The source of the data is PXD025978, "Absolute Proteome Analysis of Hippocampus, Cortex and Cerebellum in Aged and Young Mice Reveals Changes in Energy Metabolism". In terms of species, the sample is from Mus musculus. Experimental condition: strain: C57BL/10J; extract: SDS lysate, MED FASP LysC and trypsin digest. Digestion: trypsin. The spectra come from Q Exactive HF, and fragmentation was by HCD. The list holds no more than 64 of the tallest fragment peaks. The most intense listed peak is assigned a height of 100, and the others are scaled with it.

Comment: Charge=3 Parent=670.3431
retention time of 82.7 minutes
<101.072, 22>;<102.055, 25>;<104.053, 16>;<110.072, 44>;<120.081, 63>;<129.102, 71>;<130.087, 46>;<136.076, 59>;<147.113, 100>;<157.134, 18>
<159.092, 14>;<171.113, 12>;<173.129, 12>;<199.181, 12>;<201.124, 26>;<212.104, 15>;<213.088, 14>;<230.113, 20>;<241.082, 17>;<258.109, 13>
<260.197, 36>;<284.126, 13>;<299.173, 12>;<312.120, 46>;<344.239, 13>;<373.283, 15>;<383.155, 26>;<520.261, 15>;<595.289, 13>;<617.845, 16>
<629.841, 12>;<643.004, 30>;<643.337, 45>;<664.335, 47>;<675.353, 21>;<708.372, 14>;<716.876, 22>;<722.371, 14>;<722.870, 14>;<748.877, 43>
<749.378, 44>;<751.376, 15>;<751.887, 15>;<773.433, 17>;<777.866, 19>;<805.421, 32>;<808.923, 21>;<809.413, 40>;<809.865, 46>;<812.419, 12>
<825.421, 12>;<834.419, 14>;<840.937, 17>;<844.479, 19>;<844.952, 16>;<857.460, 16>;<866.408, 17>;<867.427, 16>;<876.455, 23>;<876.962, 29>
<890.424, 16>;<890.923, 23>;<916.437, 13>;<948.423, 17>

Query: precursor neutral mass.
The expression (m/z − 1.00728) × 3 evaluates to 2008.007 Da.

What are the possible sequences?
QEAAIM(+15.99)DYNRDIAEIIK
Confidence: high, 99%

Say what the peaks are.
a1 101.072 | imm(E) 102.055 | imm(M) 104.053 | y1-H2O 129.102 | y1-NH3 130.087 | imm(Y) 136.076 | y1 147.113 | a2 230.113 | b2-NH3 241.082 | b2 258.109 | y2 260.197 | b3-NH3 312.120 | y3 373.283 | b4-NH3 383.155 | y10^2 617.845 | p-H2O^3 664.335 | y11^2 675.353 | y12-CH4SO^2 716.876 | y12^2 748.877 | y12^2 iso1 749.378 | y13^2 805.421 | b14-H2O^2 809.865 | y14^2 840.937 | b15-H2O^2 866.408 | y15^2 876.455 | y15^2 iso1 876.962